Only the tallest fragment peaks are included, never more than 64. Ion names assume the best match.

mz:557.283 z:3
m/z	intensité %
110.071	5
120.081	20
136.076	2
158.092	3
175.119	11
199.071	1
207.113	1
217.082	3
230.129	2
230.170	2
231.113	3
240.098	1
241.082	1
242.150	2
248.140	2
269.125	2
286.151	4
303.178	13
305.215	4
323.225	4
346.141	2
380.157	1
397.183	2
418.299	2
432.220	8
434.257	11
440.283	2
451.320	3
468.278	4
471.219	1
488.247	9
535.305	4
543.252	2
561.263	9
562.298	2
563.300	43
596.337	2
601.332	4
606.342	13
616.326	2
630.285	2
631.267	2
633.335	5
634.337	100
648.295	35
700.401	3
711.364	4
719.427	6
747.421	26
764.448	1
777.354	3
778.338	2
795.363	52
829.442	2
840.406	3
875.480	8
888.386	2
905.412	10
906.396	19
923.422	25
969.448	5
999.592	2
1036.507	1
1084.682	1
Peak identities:
175.119 y1 +R
303.178 y2 +Q
432.220 y3 +E
561.263 y4 +E
648.295 y5 +S
795.363 y6 +F
923.422 y7 +Q
1036.507 y8 +I
434.257 b1 +[TMTpro]-E
563.300 b2 +E
634.337 b3 +A
747.421 b4 +I
875.480 b5 +Q
158.092 y1-NH3
286.151 y2-NH3
543.252 y4-H2O
630.285 y5-H2O
631.267 y5-NH3
777.354 y6-H2O
778.338 y6-NH3
905.412 y7-H2O
906.396 y7-NH3
616.326 b3-H2O
535.305 a2
606.342 a3
719.427 a4
199.071 int SE-H2O
217.082 int SE
242.150 int IQ
120.081 imm F
305.215 whole tag
Peptide matches:
- [TMTpro]-EEAIQFSEEQR: 99%
Mods: a TMTpro tag on the N-terminus
Molecular formula: C65[13C]7H113N17[15N]2O26
Calculated mass: 1668.8280 Da
Share of listed intensity explained: 84%
Neutral mass: 1668.827 Da
Stretches of unproven order: none

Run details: The sample under study is from Rattus norvegicus. Proteins were digested with trypsin. These spectra were measured on Q Exactive HF.